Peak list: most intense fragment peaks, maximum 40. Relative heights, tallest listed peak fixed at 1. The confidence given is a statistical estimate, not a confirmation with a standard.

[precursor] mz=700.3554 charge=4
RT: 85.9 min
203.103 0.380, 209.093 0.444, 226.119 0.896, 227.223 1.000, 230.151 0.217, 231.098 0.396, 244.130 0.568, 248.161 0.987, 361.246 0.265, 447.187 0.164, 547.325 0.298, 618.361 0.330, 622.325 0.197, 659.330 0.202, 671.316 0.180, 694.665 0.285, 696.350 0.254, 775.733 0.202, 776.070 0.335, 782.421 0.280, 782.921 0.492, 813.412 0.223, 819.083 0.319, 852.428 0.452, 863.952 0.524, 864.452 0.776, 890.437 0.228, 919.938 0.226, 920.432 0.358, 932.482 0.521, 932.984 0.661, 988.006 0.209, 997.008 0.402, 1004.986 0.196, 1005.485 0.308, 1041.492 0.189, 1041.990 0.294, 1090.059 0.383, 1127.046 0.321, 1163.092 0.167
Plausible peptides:
* DKTEFSVQHYAGRVDYNAVAWLTK [90%]
Mods: none; Molecular formula: C127H188N34O38; Monoisotopic mass: 2797.3824 Da; Intensity explained: 64%; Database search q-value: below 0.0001; Source protein: Myosin-11a isoform X1 (myh11a, A0A8M9QFE6); Measured neutral mass: 2797.392 Da; Stretches of unproven order: D1-K2, T3-E4, F5-Q8, A11-A18, T23-K24
Fragment assignments: 248.16 y2, 361.25 y3, 547.33 y4, 618.36 y5, 782.42 y14++, 863.95 y15++, 932.48 y16++, 1163.09 y20++, 775.73 y20+++, 852.43 y22+++, 244.13 b2, 1041.49 b18++, 694.67 b18+++, 230.15 y2-H2O, 988.01 y17-NH3++, 226.12 b2-H2O, 203.10 TE-CO internal, 231.10 TE internal, 776.07 y20+++ M+1, 782.92 y14++ M+1, 864.45 y15++ M+1, 932.98 y16++ M+1, 1041.99 b18++ M+1

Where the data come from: The sample originates from Danio rerio. Protein cleavage by trypsin. Fragmentation = HCD.